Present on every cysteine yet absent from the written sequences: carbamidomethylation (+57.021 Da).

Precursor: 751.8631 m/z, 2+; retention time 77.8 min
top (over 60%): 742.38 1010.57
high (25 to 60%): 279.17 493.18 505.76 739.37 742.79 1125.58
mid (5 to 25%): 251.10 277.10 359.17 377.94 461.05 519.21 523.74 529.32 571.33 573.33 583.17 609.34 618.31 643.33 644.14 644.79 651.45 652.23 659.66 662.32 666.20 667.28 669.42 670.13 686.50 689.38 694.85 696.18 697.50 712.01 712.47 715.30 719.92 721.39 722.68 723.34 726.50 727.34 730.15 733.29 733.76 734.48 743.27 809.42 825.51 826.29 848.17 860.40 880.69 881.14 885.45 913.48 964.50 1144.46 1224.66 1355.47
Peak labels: 359.17 y3 +PSR, 529.32 y5 +GL, 913.48 y9, 1010.57 y10 +P, 505.76 y10^2, 1125.58 y11 +D, 1224.66 y12 +V, 686.50 y13^2 +F, 279.17 b2 +MF, 493.18 b4 +VD, 1144.46 b11, 251.10 a2, 742.38 prec-H2O^2
Rank 1: MFVDPPAESGLPSR (confidence 0.99)
Precursor mass error: -7.9 ppm
Explained intensity: 39%
Bonds covered: 7 of 13
Taxon: Prymnesium parvum

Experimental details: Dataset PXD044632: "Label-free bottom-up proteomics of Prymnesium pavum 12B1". The sample under study is from Prymnesium parvum. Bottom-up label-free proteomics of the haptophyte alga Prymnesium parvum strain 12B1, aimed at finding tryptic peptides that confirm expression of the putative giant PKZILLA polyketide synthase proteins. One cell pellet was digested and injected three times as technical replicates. The sample: strain: 12B1; material: lyophilized cell pellet; extract: tryptic peptides (urea/SDS lysate). Protease for the digest: trypsin. Instrument used: Orbitrap Fusion. Fragmentation used: CID. MS2 resolution: low (0.5 m/z tolerance).